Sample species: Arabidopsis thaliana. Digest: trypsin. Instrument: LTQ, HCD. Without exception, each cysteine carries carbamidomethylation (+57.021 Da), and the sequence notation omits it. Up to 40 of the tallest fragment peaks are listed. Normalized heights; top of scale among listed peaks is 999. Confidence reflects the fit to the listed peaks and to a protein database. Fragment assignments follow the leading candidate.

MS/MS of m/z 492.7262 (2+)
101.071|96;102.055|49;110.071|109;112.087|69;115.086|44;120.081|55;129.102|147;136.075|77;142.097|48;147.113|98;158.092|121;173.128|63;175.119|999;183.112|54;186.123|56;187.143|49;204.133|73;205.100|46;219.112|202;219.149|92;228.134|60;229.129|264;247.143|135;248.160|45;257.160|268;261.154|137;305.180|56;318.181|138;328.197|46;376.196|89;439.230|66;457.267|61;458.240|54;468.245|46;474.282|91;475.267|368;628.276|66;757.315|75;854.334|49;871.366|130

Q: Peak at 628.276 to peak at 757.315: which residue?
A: A difference of 129.039 is observed; it matches glutamate (E), residue mass 129.043.

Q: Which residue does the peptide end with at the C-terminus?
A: Lysine, K.

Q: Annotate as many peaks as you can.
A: 147.113 = y1 | 204.133 = y2 | 305.180 = y3 | 468.245 = y4 | 628.276 = y5 | 757.315 = y6 | 871.366 = y7 | 228.134 = b2 | 129.102 = y1-18 | 186.123 = y2-18 | 854.334 = y7-17 | 102.055 = Imm-E | 136.075 = Imm-Y

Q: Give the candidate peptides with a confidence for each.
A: INECYTGK
Chance of being right: 99%

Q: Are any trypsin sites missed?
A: None.

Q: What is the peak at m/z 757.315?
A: The m/z 757.315 peak is y6, meaning the last 6 residues (ECYTGK), charge 1+.

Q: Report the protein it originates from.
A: Carotenoid 9,10(9',10')-cleavage dioxygenase 1 (CCD1, O65572), residues 404 to 411 (not unique: other genes encoding it, 2).

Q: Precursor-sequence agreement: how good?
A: Theory gives m/z 492.7264; the error is then -0.4 ppm.